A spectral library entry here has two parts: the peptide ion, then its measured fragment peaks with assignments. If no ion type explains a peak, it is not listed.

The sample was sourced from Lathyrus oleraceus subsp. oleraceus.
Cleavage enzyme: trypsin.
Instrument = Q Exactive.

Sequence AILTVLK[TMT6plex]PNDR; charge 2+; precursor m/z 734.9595
112.087 <5.0> <immonium R-NH3> | 157.134 <29.5> <a2> | 175.119 <69.8> <y1> | 185.129 <18.2> <b2> | 230.170 <100.0> <tag ion> |
273.120 <5.2> <y2-NH3> | 327.130 <8.4> <internal PND> | 381.249 <8.9> <b4-H2O> | 387.162 <9.4> <y3-NH3> | 399.259 <4.7> <b4> |
480.319 <5.4> <b5-H2O> | 484.215 <18.3> <y4-NH3> | 486.296 <4.4> <y6++> | 501.241 <35.7> <y4> | 642.897 <7.5> <y9++> |
671.466 <4.7> <internal TVLK[TMT6plex]> | 858.494 <4.5> <y5> | 971.582 <6.8> <y6> | 1070.647 <8.6> <y7> | 1171.696 <17.8> <y8> |
1284.782 <8.1> <y9>
Match probability: 0.99

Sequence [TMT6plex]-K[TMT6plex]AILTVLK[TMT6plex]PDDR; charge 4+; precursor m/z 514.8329
112.087 <8.7> <immonium R-NH3> | 158.092 <14.1> <y1-NH3> | 175.119 <91.7> <y1> | 230.170 <100.0> <tag ion> | 273.119 <9.7> <y2-NH3> |
290.146 <98.6> <y2> | 485.198 <7.2> <y4-NH3> | 502.225 <15.8> <y4> | 559.432 <22.4> <a1> | 587.428 <30.4> <b1> |
630.469 <36.1> <a2> | 658.464 <51.6> <b2> | 671.465 <6.3> <internal TVLK[TMT6plex]> | 743.554 <48.1> <a3> | 771.550 <55.5> <b3> |
856.637 <9.9> <a4> | 884.631 <44.0> <b4> | 957.685 <6.9> <a5> | 967.666 <24.0> <b5-H2O> | 985.683 <52.4> <b5> |
1066.738 <8.6> <b6-H2O> | 1084.748 <22.0> <b6> | 1172.682 <8.6> <y8> | 1197.829 <11.8> <b7> | 1285.772 <14.9> <y9> |
1469.887 <8.2> <y11> | 1555.093 <11.4> <b8> | 1767.178 <21.6> <b10> | 1882.184 <7.3> <b11>
Match probability: 0.99

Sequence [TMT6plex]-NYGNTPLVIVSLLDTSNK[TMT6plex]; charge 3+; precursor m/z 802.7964
173.128 <3.5> <internal SL-CO> | 183.149 <9.0> <internal PL-CO> | 185.165 <6.8> <internal LV-CO> | 187.108 <2.4> <internal VS> | 201.123 <3.5> <internal SL> |
211.144 <11.4> <internal PL> | 213.160 <5.5> <internal LV> | 230.170 <38.7> <tag ion> | 282.181 <9.4> <internal IVS-H2O> | 300.192 <2.5> <internal IVS> |
310.212 <6.6> <internal PLV> | 344.213 <8.2> <b1> | 376.275 <17.6> <y1> | 473.293 <3.5> <y2-NH3> | 479.282 <2.8> <a2> |
490.319 <17.7> <y2> | 507.276 <7.5> <b2> | 564.297 <10.1> <b3> | 577.350 <19.2> <y3> | 650.346 <2.6> <a4> |
678.340 <29.0> <b4> | 678.398 <25.0> <y4> | 751.393 <17.5> <a5> | 761.378 <60.7> <b5-H2O> | 775.414 <4.3> <y5-H2O> |
779.388 <100.0> <b5> | 793.425 <30.8> <y5> | 858.428 <29.1> <b6-H2O> | 876.446 <16.5> <b6> | 888.500 <2.6> <y6-H2O> |
906.509 <18.1> <y6> | 961.530 <15.8> <a7> | 971.511 <9.0> <b7-H2O> | 972.502 <3.2> <b7-NH3> | 989.525 <92.1> <b7> |
1019.593 <4.2> <y7> | 1060.600 <11.4> <a8> | 1070.580 <3.4> <b8-H2O> | 1088.594 <55.5> <b8> | 1106.625 <7.8> <y8> |
1201.679 <6.9> <b9> | 1205.686 <2.0> <y9> | 1369.772 <2.9> <b11-H2O>
Match probability: 0.99